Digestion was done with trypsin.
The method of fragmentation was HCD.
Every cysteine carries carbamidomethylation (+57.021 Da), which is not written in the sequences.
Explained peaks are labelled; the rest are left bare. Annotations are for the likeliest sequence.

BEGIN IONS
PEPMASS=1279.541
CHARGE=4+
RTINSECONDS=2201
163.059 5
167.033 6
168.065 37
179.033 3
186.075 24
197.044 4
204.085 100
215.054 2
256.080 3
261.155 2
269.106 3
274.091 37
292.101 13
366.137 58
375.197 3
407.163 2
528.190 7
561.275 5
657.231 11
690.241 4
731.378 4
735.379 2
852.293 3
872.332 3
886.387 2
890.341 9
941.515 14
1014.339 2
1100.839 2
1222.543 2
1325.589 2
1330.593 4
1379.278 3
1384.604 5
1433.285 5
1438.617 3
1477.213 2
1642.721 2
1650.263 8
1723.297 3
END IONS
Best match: not identified